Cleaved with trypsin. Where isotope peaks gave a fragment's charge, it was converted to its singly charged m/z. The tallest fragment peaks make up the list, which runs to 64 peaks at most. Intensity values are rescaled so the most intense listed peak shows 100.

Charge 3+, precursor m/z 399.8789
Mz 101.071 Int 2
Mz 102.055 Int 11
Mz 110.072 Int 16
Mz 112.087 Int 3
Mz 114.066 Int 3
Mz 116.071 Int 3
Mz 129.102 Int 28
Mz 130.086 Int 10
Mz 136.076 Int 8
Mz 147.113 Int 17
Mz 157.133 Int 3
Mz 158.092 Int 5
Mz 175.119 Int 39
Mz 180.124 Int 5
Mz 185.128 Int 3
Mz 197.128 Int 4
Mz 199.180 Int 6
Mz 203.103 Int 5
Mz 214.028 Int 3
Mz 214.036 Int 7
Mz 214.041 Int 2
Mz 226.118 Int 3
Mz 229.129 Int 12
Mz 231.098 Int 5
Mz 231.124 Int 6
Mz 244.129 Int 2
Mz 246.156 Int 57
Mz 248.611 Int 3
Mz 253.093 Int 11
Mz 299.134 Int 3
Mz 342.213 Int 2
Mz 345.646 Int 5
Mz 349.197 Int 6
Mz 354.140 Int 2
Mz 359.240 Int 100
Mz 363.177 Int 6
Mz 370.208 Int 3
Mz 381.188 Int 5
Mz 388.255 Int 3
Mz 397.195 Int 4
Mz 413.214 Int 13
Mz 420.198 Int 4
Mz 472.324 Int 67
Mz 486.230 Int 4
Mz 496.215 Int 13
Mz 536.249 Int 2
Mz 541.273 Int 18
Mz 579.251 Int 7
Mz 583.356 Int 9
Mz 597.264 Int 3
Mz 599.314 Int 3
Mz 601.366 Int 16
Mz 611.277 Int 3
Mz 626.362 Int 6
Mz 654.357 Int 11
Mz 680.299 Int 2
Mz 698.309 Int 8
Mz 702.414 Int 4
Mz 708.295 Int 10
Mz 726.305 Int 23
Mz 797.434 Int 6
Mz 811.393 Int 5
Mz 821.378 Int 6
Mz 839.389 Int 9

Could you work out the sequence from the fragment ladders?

Taking the precursor at m/z 399.8789 with its charge of 3+, we get a neutral mass of 1196.615 Da.

y-ion series, C-terminus onward, starting at 19.018 (water plus a proton):
y1 175.119: +156.101 = R
y2 246.156: +71.037 = A
y3 359.240: +113.084 = L/I
y4 472.324: +113.084 = L/I
y5 601.366: +129.042 = E
y6 702.414: +101.048 = T
Last y ion to MH+: 495.21 = a gap (residues unknown)

b ladder (N-terminus first), start = proton (1.007):
b2 244.129: +243.122 = a gap consistent with D + K, or R + S
b3 381.188: +137.059 = H
b4 496.215: +115.027 = D
b5 597.264: +101.049 = T
b6 726.305: +129.041 = E
b7 839.389: +113.084 = L/I
Subtracting water and the last b ion from MH+: 340.22 = a gap (residues unknown)

Reading, N- to C-terminus: (243.122 Da)HDTELLAR (unresolved stretches are given as masses). Each L may be isoleucine.

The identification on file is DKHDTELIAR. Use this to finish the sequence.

243.122 Da is DK, whose residues add up to 243.122.
The whole peptide comes to 1196.615 Da, against 1196.615 measured.

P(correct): 0.99
Assigned peaks: 175.119 -> y1, 246.156 -> y2, 359.240 -> y3, 180.124 -> y3^2+, 472.324 -> y4, 601.366 -> y5, 702.414 -> y6, 244.129 -> b2, 381.188 -> b3, 496.215 -> b4, 248.611 -> b4^2+, 597.264 -> b5, 299.134 -> b5^2+, 726.305 -> b6, 839.389 -> b7, 420.198 -> b7^2+, 158.092 -> y1-17, 229.129 -> y2-17, 342.213 -> y3-17, 583.356 -> y5-18, 226.118 -> b2-18, 363.177 -> b3-18, 579.251 -> b5-18, 708.295 -> b6-18, 821.378 -> b7-18, 698.309 -> a6, 811.393 -> a7, 599.314 -> precursor^2+, 157.133 -> internal-IA-28, 185.128 -> internal-IA, 203.103 -> internal-TE-28, 231.098 -> internal-TE, 253.093 -> internal-HD, 354.140 -> internal-HDT, 102.055 -> E immonium, 110.072 -> H immonium, 112.087 -> R-17 immonium